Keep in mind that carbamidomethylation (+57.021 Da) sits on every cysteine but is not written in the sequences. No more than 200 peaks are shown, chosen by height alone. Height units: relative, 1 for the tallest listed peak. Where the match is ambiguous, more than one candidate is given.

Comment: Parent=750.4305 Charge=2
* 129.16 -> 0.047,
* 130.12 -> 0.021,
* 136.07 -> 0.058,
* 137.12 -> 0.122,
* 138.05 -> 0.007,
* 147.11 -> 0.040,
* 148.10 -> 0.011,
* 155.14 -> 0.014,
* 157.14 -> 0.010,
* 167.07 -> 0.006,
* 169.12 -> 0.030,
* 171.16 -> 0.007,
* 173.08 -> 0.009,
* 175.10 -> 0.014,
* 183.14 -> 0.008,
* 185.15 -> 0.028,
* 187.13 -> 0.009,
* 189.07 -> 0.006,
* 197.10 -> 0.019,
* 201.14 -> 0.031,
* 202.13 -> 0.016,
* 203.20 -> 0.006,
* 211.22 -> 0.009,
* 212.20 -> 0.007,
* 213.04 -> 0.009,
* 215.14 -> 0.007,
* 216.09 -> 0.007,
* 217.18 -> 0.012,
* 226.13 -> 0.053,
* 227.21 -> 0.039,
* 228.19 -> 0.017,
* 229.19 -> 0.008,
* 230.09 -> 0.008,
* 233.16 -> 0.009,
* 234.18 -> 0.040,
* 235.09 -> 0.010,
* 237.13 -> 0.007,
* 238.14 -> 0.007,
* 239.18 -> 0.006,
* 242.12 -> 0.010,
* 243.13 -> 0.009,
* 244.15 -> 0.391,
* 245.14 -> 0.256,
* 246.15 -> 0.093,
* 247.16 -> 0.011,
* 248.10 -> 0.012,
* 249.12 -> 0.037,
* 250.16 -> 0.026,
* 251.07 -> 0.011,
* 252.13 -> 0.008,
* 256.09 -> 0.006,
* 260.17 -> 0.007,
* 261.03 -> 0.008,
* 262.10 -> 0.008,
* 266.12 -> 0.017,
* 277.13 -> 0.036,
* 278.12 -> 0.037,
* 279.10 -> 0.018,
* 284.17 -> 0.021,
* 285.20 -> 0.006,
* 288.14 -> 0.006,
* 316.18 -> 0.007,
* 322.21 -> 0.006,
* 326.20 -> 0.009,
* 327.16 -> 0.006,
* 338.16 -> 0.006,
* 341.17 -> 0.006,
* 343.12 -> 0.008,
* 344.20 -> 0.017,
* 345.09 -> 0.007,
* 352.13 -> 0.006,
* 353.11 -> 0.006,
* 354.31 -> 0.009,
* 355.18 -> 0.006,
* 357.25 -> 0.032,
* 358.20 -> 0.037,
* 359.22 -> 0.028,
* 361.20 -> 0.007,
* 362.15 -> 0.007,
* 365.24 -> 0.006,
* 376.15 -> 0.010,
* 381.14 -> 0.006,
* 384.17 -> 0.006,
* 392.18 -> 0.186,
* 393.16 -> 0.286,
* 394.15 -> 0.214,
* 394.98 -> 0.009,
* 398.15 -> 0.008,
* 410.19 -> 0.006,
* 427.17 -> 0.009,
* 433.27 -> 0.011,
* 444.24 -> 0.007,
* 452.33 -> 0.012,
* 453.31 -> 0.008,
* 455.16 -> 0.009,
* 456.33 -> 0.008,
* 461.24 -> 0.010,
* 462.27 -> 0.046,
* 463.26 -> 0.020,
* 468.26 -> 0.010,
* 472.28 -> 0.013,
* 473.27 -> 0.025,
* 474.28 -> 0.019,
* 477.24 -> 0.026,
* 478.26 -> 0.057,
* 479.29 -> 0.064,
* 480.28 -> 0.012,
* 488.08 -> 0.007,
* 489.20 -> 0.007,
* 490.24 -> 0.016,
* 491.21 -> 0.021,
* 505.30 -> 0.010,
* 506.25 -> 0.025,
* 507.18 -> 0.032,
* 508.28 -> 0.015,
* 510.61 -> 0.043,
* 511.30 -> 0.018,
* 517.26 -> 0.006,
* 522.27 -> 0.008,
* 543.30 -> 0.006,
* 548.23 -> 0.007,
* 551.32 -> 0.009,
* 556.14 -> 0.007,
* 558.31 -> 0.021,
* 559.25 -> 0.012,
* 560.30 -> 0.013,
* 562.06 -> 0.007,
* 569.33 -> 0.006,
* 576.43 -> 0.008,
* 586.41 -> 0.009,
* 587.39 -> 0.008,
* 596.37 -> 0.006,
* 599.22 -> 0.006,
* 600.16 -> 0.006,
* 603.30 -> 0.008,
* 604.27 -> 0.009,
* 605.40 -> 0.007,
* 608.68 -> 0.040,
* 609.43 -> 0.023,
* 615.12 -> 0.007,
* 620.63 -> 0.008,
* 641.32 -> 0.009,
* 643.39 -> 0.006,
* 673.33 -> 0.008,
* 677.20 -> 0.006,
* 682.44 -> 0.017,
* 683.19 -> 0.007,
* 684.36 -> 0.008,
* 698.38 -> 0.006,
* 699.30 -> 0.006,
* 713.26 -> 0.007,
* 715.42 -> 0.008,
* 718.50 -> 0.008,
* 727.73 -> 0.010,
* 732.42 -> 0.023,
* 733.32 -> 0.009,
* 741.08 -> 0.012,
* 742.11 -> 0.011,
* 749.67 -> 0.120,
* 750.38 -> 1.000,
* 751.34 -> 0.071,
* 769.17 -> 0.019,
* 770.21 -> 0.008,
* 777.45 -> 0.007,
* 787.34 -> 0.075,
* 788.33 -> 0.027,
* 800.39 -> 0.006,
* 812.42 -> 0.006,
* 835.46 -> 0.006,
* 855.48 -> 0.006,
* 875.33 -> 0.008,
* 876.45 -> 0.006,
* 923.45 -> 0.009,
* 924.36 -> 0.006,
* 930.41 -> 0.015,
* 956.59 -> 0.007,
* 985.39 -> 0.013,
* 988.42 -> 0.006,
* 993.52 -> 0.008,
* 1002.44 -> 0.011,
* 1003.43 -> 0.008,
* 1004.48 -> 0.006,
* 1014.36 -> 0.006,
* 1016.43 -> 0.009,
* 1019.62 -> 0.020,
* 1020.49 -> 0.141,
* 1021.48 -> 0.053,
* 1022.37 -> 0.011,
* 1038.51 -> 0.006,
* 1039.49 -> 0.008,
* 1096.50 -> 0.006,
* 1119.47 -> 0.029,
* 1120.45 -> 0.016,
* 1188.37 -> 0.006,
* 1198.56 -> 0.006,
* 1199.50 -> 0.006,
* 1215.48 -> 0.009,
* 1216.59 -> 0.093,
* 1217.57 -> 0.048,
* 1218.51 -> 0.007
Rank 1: K[Label:13C(6)15N(2)]FPVPK[Label:13C(6)15N(2)]PIDYNR[Label:13C(6)15N(4)] (99%)
Modified residues: a heavy SILAC label on K1, a heavy SILAC label on K6 and a heavy SILAC label on R12
Elemental formula: C52[13C]18H108N10[15N]8O17
Theoretical neutral mass: 1498.8507 Da
Bonds covered: 4 of 11
From protein: Serine/threonine-protein kinase RIO2 (RIOK2, Q9BVS4)
Protein positions: 172-183
Taxon: Homo sapiens
Observed mass: 1498.846 Da
Peak assignments: y1 (185.15) | y6 (787.34) | y8 (1020.49) | y10 (1216.59) | y10++ (608.68) | b2 (284.17) | b6++ (357.25) | b2-H2O (266.12) | a4 (452.33) | imm Y (136.07) | y6 13C (788.33) | y10 13C (1217.57)

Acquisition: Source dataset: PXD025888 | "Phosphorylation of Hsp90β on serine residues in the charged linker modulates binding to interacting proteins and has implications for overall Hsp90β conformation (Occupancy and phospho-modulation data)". Species: Homo sapiens. The mass spectrometer used for acquisition was Orbitrap Fusion. Fragment tolerance: 0.5 m/z.